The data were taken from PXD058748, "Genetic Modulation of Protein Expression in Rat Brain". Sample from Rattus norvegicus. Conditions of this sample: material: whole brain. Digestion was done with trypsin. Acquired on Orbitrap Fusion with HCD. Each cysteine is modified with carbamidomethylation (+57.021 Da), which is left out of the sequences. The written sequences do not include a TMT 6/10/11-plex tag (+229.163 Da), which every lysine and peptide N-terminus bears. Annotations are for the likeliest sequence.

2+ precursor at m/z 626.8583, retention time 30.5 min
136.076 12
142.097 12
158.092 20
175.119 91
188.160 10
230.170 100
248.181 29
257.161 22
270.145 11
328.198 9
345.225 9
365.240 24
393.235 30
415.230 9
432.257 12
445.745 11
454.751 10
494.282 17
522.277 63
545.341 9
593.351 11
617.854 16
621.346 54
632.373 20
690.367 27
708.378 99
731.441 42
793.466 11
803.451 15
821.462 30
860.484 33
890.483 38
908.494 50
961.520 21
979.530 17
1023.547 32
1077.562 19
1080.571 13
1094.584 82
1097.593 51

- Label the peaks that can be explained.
  175.119 (y1 +R); 345.225 (y3 +AV); 432.257 (y4 +S); 545.341 (y5 +I); 632.373 (y6 +S); 731.441 (y7 +V); 860.484 (y8 +E); 393.235 (b1 +Y); 522.277 (b2 +E); 621.346 (b3 +V); 708.378 (b4 +S); 821.462 (b5 +I); 908.494 (b6 +S); 979.530 (b7 +A); 158.092 (y1-17); 257.161 (y2-17); 328.198 (y3-17); 415.230 (y4-17); 690.367 (b4-18); 803.451 (b5-18); 890.483 (b6-18); 961.520 (b7-18); 365.240 (a1); 494.282 (a2); 593.351 (a3); 793.466 (a5); 617.854 (precursor-18^2); 136.076 (Imm-Y); 230.170 (cleaved tag)

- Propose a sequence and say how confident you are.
  1. YEVSISAVR 99%

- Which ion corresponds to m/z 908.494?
  The signal at m/z 908.494 is annotated b6: the first 6 residues (YEVSIS), charge 1+.

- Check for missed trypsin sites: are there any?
  It has none.